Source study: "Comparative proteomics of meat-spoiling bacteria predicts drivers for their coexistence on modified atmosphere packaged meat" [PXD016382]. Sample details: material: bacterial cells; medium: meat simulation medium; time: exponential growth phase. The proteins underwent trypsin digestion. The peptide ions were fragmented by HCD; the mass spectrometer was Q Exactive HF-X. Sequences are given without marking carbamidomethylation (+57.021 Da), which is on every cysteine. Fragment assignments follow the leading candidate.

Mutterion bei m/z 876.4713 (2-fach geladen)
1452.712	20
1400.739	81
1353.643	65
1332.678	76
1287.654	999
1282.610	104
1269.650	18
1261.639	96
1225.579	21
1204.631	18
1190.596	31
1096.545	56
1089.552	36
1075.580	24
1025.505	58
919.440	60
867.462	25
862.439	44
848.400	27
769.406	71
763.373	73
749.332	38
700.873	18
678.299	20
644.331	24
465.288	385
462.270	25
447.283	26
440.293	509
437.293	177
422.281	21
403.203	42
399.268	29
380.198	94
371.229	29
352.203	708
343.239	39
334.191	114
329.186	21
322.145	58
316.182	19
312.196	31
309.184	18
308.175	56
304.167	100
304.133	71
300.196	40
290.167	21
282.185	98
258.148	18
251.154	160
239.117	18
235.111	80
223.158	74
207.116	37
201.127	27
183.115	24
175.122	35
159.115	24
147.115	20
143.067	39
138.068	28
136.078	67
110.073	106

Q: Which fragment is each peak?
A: 175.12 = y1 +R, 304.17 = y2 +E, 678.30 = y5 +MQD, 749.33 = y6 +A, 848.40 = y7 +V, 919.44 = y8 +A, 1089.55 = y10 +GI, 1190.60 = y11 +T, 1287.65 = y12 +P, 644.33 = y12++, 1400.74 = y13 +L, 700.87 = y13++, 769.41 = y14++ +H, 352.20 = b3 +LTH, 465.29 = b4 +L, 1269.65 = y12-H2O, 334.19 = b3-H2O, 447.28 = b4-H2O, 437.29 = a4, 867.46 = p-H2O++, 223.16 = int HL-CO, 239.12 = int TH, 251.15 = int HL, 312.20 = int LPT, 110.07 = H immonium

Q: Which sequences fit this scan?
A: LTHLPTGIAVAMQDER
How sure: 0.99
Further peaks fit a co-eluting peptide: VTVVAGEAYVGEDSSIR [z=2] - 201.13 = b2, 300.20 = b3, 399.27 = b4, 462.27 = y4, 763.37 = y7, 862.44 = y8, 1025.51 = y9, 1096.55 = y10, 1225.58 = y11, 1282.61 = y12, 1353.64 = y13, 1452.71 = y14